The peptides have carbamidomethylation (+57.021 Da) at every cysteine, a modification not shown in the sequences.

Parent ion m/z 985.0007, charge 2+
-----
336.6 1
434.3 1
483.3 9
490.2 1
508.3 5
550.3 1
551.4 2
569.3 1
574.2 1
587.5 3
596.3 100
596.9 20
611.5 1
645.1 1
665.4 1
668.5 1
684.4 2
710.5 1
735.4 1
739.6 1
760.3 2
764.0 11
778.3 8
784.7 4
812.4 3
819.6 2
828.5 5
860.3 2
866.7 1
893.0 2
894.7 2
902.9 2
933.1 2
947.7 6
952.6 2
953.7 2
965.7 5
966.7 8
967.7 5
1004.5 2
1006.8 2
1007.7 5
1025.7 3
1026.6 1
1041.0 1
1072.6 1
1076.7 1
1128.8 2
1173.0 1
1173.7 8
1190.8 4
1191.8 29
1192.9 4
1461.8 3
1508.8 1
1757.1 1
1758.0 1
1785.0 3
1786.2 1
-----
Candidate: IAEEGYDPEYGAR[+10.0083]PLIR[+10.0083]
Reliability: good, 90%
Chemical formula: C75[13C]12H133N15[15N]8O28
Calculated monoisotopic mass: 1967.9856 Da
Precursor mass error: +0.6 ppm
Intensity explained: 67%
Stretches of unproven order: I1-E3, G5-D7, P8-E9, Y10-R13, P14-R17
Ion assignments: b5-NH3+ or y8++ 483.3, y4+ 508.3, y10-H2O++ 587.5, y10++ 596.3, b7-H2O+ 760.3, y13++ 764.0, b7+ 778.3, y7-H2O+ 784.7, y14-H2O++ 819.6, y14++ 828.5, y8-H2O+ 947.7, y8+ 965.7, b9+ 1004.5, y10-H2O+ 1173.7, y10+ 1191.8, y10+ 13C 1192.9, b13+ 1461.8

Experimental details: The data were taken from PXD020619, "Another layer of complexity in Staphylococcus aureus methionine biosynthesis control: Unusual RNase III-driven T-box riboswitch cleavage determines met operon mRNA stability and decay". The biological material was derived from Staphylococcus aureus subsp. aureus str. Newman. The enzyme used for digestion was trypsin. Fragments were measured at unit resolution, so match them within 0.5 m/z.